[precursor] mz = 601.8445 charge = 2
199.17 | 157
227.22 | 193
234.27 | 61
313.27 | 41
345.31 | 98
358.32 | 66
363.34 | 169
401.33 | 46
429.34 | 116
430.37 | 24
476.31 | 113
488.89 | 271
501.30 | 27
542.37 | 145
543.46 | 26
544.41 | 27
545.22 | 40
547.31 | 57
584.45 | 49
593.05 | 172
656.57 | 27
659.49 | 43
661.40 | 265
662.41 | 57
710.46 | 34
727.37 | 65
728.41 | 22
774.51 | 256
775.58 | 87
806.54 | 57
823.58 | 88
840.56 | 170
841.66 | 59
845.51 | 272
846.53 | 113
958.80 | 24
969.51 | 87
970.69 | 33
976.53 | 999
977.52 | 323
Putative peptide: LIMALNALESK [0.99]
Mods: none
Calculated mass: 1201.6740 Da
Share of listed intensity explained: 93%
Bond coverage: 8 of 10
Residues whose order the peaks leave open: S10-K11
Assignments:
- a2, 199.17
- b2, 227.22
- y2, 234.27
- y3-H2O, 345.31
- b3, 358.32
- y3, 363.34
- a4, 401.33
- b4, 429.34
- b4 M+1, 430.37
- y4, 476.31
- y9++, 488.89
- b5, 542.37
- b5 M+1, 543.46
- y5, 547.31
- parent-H2O++, 593.05
- y6, 661.40
- y6 M+1, 662.41
- b7-NH3, 710.46
- b7, 727.37
- b7 M+1, 728.41
- y7, 774.51
- y7 M+1, 775.58
- b8-NH3, 823.58
- b8, 840.56
- b8 M+1, 841.66
- y8, 845.51
- y8 M+1, 846.53
- b9, 969.51
- b9 M+1, 970.69
- y9, 976.53
- y9 M+1, 977.52

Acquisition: The study covers Bathymodiolus thermophilus and Bathymodiolus azoricus. Conditions of this sample: material: gill tissue. Enzymatic digestion was performed using trypsin. Expect fragment mass errors of up to 0.5 m/z.